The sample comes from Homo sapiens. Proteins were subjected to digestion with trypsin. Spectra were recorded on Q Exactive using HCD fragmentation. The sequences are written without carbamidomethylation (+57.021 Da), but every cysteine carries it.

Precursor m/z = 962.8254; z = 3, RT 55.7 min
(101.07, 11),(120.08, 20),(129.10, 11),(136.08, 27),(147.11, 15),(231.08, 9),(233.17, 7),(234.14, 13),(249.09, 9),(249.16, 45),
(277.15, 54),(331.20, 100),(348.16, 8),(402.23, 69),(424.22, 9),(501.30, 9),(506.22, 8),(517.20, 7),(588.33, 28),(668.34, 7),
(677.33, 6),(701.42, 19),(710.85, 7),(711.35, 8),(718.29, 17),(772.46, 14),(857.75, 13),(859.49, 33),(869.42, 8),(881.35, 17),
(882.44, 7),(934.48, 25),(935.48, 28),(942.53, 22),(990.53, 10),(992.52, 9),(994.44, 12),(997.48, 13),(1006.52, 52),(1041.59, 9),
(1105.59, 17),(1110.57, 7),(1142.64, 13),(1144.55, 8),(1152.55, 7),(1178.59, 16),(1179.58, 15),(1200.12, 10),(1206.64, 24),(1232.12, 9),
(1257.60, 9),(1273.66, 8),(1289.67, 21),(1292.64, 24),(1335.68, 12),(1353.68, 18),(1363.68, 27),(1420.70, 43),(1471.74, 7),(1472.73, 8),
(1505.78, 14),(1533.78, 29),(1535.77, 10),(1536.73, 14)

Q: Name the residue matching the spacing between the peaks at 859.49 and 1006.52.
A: The difference is 147.03, which corresponds to methionine (M) with oxidation, residue mass 147.04.

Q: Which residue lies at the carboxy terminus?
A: Lysine (K).

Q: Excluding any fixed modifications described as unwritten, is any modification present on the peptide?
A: Yes, report oxidation on M14 and oxidation on M17.

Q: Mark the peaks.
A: y1 +K 147.11, y2 +S 234.14, y3 +P 331.20, y4 +A 402.23, y5 +V 501.30, y6 +S 588.33, y7 +L 701.42, y8 +A 772.46, y9 +S 859.49, y10 +M(+15.99) 1006.52, y11 +V 1105.59, y12 +T 1206.64, y13 +M(+15.99) 1353.68, y23++ 1232.12, b2 +IY 277.15, b3 +F 424.22, b8 992.52, b9 +W 1178.59, b10 +N 1292.64, b11 +A 1363.68, b12 +G 1420.70, b12++ 710.85, b13 +I 1533.78, y1-H2O 129.10, y10-CH4SO 942.53, y11-CH4SO 1041.59, y12-CH4SO 1142.64, y13-CH4SO 1289.67, y13-H2O++ 668.34, y15-H2O 1505.78, y23-CH4SO++ 1200.12, a2 249.16, a11 1335.68, M(+15.99)T-H2O internal 231.08, M(+15.99)T internal 249.09, M(+15.99)TV internal 348.16, imm(F) 120.08, imm(Y) 136.08, b12++ isotope 711.35

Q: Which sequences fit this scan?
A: IYFPIRDSWNAGIM(+15.99)TVM(+15.99)SALSVAPSK
Reliability: secure, 99%

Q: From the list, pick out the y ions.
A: y1, y2, y3, y4, y5, y6, y7, y8, y9, y10, y11, y12, y13 and y23.

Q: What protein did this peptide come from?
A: MICOS complex subunit MIC13 (MICOS13, Q5XKP0), residues 76 to 101.

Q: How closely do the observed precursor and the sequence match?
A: The calculated m/z comes out at 962.8225, for an error of +3.0 ppm.

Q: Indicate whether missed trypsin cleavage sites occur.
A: The chain stayed uncut after R6, which makes 1.